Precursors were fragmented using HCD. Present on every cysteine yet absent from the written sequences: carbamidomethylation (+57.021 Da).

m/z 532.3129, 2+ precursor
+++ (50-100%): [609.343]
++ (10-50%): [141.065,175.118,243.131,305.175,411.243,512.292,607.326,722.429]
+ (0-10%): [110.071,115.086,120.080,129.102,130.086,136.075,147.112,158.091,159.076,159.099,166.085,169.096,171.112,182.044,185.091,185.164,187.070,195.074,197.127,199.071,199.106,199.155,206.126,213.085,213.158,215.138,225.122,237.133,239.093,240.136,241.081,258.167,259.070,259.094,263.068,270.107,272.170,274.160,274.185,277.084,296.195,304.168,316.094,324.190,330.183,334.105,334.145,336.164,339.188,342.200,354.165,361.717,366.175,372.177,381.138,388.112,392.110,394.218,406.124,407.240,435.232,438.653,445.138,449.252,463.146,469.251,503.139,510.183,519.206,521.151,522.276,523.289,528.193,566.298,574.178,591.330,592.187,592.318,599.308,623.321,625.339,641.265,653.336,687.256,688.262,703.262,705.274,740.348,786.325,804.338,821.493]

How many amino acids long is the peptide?
Residue count: 9.

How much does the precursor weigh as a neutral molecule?
1062.611 Da. Working: subtract the proton mass 1.00728 from the m/z, then multiply by 2.

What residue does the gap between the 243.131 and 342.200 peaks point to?
The difference is 99.069, which corresponds to valine (V), residue mass 99.068.

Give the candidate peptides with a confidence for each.
#1 ELVIPTHVR	almost certain

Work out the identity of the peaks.
y1+ at 175.118 | y2+ at 274.185 | y3+ at 411.243 | y4+ at 512.292 | y5+ at 609.343 | y5++ at 305.175 | y6+ at 722.429 | y6++ at 361.717 | y7+ at 821.493 | b2+ at 243.131 | b3+ at 342.200 | y1-NH3+ at 158.091 | y3-NH3+ at 394.218 | y5-H2O+ at 591.330 | y5-NH3+ at 592.318 | b2-H2O+ at 225.122 | b3-H2O+ at 324.190 | a2+ at 215.138 | PT-CO internal at 171.112 | LV-CO internal at 185.164 | PT internal at 199.106 | LV internal at 213.158 | HV internal at 237.133 | PTH internal at 336.164 | PTHV internal at 435.232 | IPTH internal at 449.252 | imm(H) at 110.071

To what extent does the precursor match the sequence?
From the calculated m/z, 532.3166, an error of -6.9 ppm follows.

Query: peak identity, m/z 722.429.
At m/z 722.429 the ion is y6+, which denotes the last 6 residues (IPTHVR), charge 1+.

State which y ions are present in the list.
y1, y2, y3, y4, y5, y6 and y7.

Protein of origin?
Left-right determination factor 1 (LEFTY1, O75610), residues 50 to 58.